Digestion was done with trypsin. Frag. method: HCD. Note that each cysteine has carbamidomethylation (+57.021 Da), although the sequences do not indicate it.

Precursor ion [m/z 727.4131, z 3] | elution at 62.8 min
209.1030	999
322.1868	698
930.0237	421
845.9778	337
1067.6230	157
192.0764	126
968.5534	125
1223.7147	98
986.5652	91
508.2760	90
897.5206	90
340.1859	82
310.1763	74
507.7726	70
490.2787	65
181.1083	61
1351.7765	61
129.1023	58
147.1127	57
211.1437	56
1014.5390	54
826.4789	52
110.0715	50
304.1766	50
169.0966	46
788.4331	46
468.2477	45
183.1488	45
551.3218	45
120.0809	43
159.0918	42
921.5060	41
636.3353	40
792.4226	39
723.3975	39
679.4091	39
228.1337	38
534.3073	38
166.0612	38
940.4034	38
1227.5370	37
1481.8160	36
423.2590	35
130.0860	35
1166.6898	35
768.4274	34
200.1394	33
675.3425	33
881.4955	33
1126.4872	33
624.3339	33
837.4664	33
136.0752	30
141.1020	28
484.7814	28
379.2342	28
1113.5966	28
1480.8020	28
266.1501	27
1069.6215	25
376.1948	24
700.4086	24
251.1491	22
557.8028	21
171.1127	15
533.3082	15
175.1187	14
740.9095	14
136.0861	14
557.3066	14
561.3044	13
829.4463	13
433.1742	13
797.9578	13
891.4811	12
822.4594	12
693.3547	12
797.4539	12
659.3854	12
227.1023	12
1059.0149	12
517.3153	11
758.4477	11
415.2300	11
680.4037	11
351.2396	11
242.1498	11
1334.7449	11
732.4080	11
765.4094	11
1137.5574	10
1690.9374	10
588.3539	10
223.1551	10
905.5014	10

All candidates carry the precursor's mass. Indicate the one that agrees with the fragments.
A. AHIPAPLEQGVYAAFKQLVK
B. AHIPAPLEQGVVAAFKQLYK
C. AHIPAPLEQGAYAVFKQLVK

Answer: B
Count the b and y ions that match: 24 for A, 32 for B and 20 for C.

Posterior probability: 99%
What each peak is: {"110.07": "immonium H", "120.08": "immonium F", "129.10": "y1-H2O", "130.09": "y1-NH3", "136.08": "immonium Y", "141.10": "internal-PA-CO", "147.11": "y1", "169.10": "internal-PA", "171.11": "internal-VA", "181.11": "a2", "183.15": "internal-IP-CO", "209.10": "b2", "211.14": "internal-IP", "223.16": "internal-HI-CO", "242.15": "internal-QL", "251.15": "internal-HI", "266.15": "internal-PAP", "304.18": "b3-H2O", "310.18": "y2", "322.19": "b3", "340.19": "internal-PLE", "379.23": "internal-IPAP", "415.23": "b8 2+", "423.26": "y3", "468.25": "internal-PLEQ", "484.78": "y8 2+", "490.28": "b5", "507.77": "b10 2+", "508.28": "internal-PAPLE", "517.32": "internal-FKQL", "533.31": "y4-H2O", "534.31": "y9 2+", "551.32": "y4", "557.31": "b11 2+", "624.33": "internal-PLEQGV", "636.34": "internal-PAPLEQ", "679.41": "y5", "700.41": "b7", "732.41": "y13-NH3 2+", "740.91": "y13 2+", "797.45": "y14 2+", "797.96": "y14 2+ 13C", "826.48": "y6", "829.45": "b8", "837.47": "y15-NH3 2+", "845.98": "y15 2+", "881.50": "y16 2+", "897.52": "y7", "921.51": "y17-NH3 2+", "930.02": "y17 2+", "968.55": "y8", "986.57": "y18 2+", "1014.54": "b10", "1067.62": "y9", "1113.60": "b11", "1166.69": "y10", "1223.71": "y11", "1334.74": "y12-NH3", "1351.78": "y12", "1480.80": "y13", "1481.82": "y13 13C", "1690.94": "y15"}